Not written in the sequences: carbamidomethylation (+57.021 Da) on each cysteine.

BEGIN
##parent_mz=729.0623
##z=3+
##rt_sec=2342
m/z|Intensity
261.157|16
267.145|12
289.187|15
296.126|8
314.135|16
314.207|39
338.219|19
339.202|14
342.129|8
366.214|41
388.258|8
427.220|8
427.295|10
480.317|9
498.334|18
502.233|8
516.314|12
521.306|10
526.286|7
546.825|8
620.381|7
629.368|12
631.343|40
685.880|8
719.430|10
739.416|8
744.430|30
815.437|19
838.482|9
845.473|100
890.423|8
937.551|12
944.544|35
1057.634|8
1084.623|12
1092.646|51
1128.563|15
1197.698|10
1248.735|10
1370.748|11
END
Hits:
1. TLVLAMADPTDLVTLDQVAAK (99%)
Elemental formula: C96H165N23O32S; Theoretical neutral mass: 2184.1712 Da; Precursor mass error: -2.8 ppm; Share of listed intensity explained: 61%; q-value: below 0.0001; From protein: General secretory system II protein E, N-terminal domain protein (MXAN_1090, Q1DDC3); Species: Myxococcus xanthus; Precursor neutral mass: 2184.165 Da
Peak labels:
  289.187 y3 +AAK
  388.258 y4 +V
  516.314 y5 +Q
  631.343 y6 +D
  744.430 y7 +L
  845.473 y8 +T
  944.544 y9 +V
  1057.634 y10 +L
  1370.748 y13 +PTD
  685.880 y13++
  314.207 b3 +TLV
  427.295 b4 +L
  498.334 b5 +A
  629.368 b6 +M
  815.437 b8 +AD
  1128.563 b11 +PTD
  480.317 b5-H2O
  296.126 internal DPT-H2O
  314.135 internal DPT
  427.220 internal PTDL
  526.286 internal PTDLV

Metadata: Source organism: Myxococcus xanthus DK 1622. Experimental condition: strain: DK1622 background; material: cells. The proteins had been digested by trypsin. The measurements used Orbitrap Exploris 480 as the mass spectrometer and HCD for fragmentation.